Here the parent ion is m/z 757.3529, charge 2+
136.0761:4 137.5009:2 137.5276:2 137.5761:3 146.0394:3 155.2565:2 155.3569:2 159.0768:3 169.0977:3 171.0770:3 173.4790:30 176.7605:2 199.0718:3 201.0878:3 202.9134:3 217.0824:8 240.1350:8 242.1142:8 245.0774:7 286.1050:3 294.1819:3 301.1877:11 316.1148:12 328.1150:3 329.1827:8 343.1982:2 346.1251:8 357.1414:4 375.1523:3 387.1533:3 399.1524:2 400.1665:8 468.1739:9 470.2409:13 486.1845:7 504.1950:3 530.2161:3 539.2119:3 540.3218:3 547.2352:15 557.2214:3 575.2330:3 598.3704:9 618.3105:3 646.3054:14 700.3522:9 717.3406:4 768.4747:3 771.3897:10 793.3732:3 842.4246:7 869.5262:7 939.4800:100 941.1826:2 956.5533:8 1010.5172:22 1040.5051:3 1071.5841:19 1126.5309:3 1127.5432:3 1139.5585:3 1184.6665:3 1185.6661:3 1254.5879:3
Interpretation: ASTDEAPAAC[+57.0215]FVFK
Probability: 99%
Formula: C67H100N16O22S
Precursor mass error: -0.4 ppm
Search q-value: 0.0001
Protein: Elongation factor G (DVU_0881, Q72DP8)
Neutral mass: 1512.691 Da
Stretches of unproven order: A1-S2, F11-V12, F13-K14
Fragment ions: y2 = 294.1819 | y4 = 540.3218 | y5 = 700.3522 | y6 = 771.3897 | y7 = 842.4246 | y8 = 939.4800 | y8(2+) = 470.2409 | y9 = 1010.5172 | y10 = 1139.5585 | y11 = 1254.5879 | b2 = 159.0768 | b4 = 375.1523 | b5 = 504.1950 | b6 = 575.2330 | b3-H2O = 242.1142 | b4-H2O = 357.1414 | b5-H2O = 486.1845 | b6-H2O = 557.2214 | a6 = 547.2352 | int AP = 169.0977 | int TD-H2O = 199.0718 | int EA = 201.0878 | int TD = 217.0824 | int APA = 240.1350 | int DE = 245.0774 | int DEA = 316.1148 | int TDE-H2O = 328.1150 | int TDE = 346.1251 | int PAAC[+57.0215] = 400.1665 | int PAAC[+57.0215]FV = 646.3054

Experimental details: Species of origin: Nitratidesulfovibrio vulgaris str. Hildenborough. Enzyme used for proteolysis: trypsin. Fragmentation was carried out by HCD, with Orbitrap Fusion as the instrument.